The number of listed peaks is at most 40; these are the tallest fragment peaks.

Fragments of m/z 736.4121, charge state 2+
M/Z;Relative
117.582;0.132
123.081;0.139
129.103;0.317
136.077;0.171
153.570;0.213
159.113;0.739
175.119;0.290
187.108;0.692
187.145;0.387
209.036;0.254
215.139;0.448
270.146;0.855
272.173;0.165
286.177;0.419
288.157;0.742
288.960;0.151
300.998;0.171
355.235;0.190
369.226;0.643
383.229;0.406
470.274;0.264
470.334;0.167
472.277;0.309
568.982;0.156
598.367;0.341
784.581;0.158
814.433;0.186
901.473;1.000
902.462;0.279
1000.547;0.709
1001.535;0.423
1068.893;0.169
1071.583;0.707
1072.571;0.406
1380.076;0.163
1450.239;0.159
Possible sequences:
1. SVTLAVSTDKTPPR (confidence 99%)
Mods: none
Formula: C63H110N18O22
Cleavages seen: 10 of 13
Protein match: Ribosome maturation factor RimP (yhbC, A0A0K2GJ05)
Species: Nitrospira moscoviensis
Measured neutral mass: 1470.810 Da
Residues the ladder does not order: S1-V2, S7-D9
What each peak is: 159.113 a2, 175.119 y1, 187.108 b2, 187.145 TL-28 internal, 215.139 TL internal, 270.146 b3-18, 272.173 y2, 286.177 TLA internal, 288.157 b3, 369.226 y3, 383.229 b4-18, 470.274 y4, 472.277 b5, 598.367 y5, 901.473 y8, 1000.547 y9, 1071.583 y10

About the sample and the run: This sample is of Nitrospira moscoviensis origin. Sample conditions: strain: M-1; genome: NZ_CP011801.1; material: cells; medium: NOB mineral salts medium with nitrite; setting: membrane bioreactor, steady state; extract: membrane protein fraction (DDM solubilised). The proteins underwent trypsin digestion. Spectrometer: Q Exactive.